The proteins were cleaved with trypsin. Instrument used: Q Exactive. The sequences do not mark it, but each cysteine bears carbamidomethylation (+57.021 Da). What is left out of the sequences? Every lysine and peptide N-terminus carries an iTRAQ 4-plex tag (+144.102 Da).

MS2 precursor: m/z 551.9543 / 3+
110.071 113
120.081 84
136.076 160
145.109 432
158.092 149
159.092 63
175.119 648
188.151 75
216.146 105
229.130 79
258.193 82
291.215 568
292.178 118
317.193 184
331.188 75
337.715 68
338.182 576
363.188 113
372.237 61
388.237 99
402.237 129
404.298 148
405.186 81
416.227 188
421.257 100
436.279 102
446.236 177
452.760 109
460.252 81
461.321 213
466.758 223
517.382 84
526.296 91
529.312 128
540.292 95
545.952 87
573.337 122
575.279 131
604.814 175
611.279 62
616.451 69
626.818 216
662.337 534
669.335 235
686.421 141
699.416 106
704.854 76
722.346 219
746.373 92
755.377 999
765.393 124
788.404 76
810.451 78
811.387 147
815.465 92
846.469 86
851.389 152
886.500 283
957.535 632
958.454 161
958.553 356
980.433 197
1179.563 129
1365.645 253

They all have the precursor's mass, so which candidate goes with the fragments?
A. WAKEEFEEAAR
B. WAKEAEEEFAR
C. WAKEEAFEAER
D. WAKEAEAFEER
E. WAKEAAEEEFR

WAKEEFEEAAR, option A. Matched ions (b and y): 17 for A, 9 for B, 10 for C, 8 for D and 8 for E.

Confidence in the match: 0.99
Marked peaks:
120.081,Imm-F
145.109,tag ion
158.092,y1-NH3
159.092,Imm-W
175.119,y1
229.130,y2-NH3
317.193,y3
331.188,b1
337.715,b3++
402.237,b4++
446.236,y4
466.758,b5++
540.292,b6++
545.952,precursor-H2O+++
575.279,y5
604.814,b7++
626.818,y9++
662.337,y10++
669.335,b8++
704.854,b9++
722.346,y6
851.389,y7
980.433,y8